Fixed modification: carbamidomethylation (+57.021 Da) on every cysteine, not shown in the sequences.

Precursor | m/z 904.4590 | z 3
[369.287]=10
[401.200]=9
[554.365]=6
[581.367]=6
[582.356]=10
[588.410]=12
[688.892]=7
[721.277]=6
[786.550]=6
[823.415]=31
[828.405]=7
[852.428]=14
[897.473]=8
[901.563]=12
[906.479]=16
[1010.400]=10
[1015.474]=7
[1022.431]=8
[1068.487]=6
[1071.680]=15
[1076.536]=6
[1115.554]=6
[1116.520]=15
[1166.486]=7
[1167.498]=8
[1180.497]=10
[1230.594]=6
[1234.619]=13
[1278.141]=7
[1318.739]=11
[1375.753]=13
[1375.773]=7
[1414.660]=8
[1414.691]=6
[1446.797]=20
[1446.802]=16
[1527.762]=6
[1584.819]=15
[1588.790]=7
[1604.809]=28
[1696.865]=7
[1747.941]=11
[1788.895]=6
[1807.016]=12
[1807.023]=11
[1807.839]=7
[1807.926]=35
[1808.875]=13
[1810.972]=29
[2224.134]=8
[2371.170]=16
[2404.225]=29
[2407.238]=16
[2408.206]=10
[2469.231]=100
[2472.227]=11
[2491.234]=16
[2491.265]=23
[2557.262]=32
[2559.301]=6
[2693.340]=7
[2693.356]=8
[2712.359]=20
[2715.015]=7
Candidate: GVSPM[+15.9949]ESM[+15.9949]LMAVAGCSGIDVVSILKK (80%) or GVSPM[+15.9949]ESMLM[+15.9949]AVAGCSGIDVVSILKK (10%) or GVSPMESM[+15.9949]LM[+15.9949]AVAGCSGIDVVSILKK (5%)
The fragments leave the site open.
Protein: OsmC family peroxiredoxin (D1632_04230, A0A3M7LFE2)
Protein's organism: Chryseobacterium nematophagum
Explained peaks, taking the likeliest candidate: 823.415 -> y23(3+), 2404.225 -> y23-64, 2491.265 -> y24-64, 1446.797 -> y14, 2371.170 -> y22, 1071.680 -> y10, 852.428 -> y24(3+), 1375.753 -> y13, 1234.619 -> y23(2+), 901.563 -> y8, 588.410 -> y5, 1318.739 -> y12, 1747.941 -> y17, 1167.498 -> b11 isotope, 2224.134 -> y21, 1166.486 -> b11, 1278.141 -> y24(2+), 786.550 -> y7

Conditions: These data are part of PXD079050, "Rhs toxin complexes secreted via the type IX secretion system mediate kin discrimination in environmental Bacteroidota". The sample was obtained from Chryseobacterium nematophagum. Experimental condition: material: culture supernatant (secreted proteins); time: overnight culture; extract: TCA precipitation. Digested with trypsin. Mass spectrometer used: timsTOF HT.